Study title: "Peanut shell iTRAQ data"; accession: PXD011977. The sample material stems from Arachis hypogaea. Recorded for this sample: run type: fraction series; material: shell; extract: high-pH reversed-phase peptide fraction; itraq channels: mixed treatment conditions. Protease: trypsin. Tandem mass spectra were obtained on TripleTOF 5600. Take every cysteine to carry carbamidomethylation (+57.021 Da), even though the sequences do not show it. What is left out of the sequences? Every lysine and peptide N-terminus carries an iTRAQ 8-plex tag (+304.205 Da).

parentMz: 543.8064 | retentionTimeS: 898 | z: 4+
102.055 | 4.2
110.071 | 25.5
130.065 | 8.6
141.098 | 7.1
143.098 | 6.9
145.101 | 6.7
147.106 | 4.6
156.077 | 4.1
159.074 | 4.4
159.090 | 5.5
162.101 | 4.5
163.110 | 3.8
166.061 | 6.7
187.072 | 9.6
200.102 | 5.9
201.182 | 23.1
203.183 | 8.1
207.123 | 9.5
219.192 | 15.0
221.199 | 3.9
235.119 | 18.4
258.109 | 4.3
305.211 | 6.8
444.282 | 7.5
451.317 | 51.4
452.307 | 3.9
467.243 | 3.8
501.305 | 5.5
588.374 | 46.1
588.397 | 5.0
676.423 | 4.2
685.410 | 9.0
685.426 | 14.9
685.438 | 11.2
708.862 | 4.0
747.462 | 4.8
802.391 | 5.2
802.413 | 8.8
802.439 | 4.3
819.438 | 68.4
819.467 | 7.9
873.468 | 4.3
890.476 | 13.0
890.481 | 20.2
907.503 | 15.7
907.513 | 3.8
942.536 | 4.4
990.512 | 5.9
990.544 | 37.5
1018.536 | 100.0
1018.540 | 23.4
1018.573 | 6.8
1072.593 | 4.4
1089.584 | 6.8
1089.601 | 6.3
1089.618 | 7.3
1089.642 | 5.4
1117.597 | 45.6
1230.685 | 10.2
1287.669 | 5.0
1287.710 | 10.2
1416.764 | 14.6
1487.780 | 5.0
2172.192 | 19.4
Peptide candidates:
  RGWDAQVLGEAPHK 99%
Molecular formula: C83[13C]14H154N28[15N]2O26
Explained intensity: 65%
Bonds covered: 10 of 13
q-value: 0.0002
Ion assignments: imm. E (102.055), imm. H (110.071), DA-CO internal (159.074), imm. W (159.090), DA internal (187.072), AQ internal (200.102), PH-CO internal (207.123), PH internal (235.119), GEA internal (258.109), intact tag (305.211), y1 (451.317), b2-NH3 (501.305), y2 (588.374), a3 (676.423), y3 (685.426), b4-NH3 (802.413), b4 (819.438), b5 (890.481), y6 (942.536), a6 (990.544), b6 (1018.536), a7 (1089.601), b7 (1117.597), b8 (1230.685), b9 (1287.710), b10 (1416.764), b11 (1487.780)